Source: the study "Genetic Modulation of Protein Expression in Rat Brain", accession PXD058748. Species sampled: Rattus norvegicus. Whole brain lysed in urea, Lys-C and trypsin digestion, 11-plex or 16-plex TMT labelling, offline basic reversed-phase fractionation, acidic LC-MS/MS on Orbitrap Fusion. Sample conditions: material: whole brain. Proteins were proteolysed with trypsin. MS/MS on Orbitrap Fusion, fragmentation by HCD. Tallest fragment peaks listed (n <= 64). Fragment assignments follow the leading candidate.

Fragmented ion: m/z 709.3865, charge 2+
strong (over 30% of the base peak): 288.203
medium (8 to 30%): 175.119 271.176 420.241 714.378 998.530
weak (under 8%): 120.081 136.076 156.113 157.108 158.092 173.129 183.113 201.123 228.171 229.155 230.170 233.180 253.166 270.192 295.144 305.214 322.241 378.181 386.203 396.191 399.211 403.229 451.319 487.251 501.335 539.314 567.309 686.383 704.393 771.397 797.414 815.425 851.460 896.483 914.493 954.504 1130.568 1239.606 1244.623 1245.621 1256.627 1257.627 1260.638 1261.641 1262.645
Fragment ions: 175.119: y1 +R, 288.203: y2 +L, 403.229: y3 +D, 704.393: y6 +TVT, 851.460: y7 +F, 998.530: y8 +F, 420.241: b1 +[TMTpro]-D, 567.309: b2 +F, 714.378: b3 +F, 815.425: b4 +T, 914.493: b5 +V, 1130.568: b7 +TD, 157.108: y1-H2O, 158.092: y1-NH3, 270.192: y2-H2O, 271.176: y2-NH3, 386.203: y3-NH3, 487.251: y4-NH3, 797.414: b4-H2O, 896.483: b5-H2O, 539.314: a2, 686.383: a3, 173.129: internal TV-CO, 183.113: internal TV-H2O, 201.123: internal TV, 295.144: internal FF, 378.181: internal FFT-H2O, 396.191: internal FFT, 120.081: F immonium, 305.214: intact tag
Sequence: [TMTpro]-DFFTVTDLR [almost certain, 99%]
Mass error: +0.8 ppm; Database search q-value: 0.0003; Observed mass: 1416.758 Da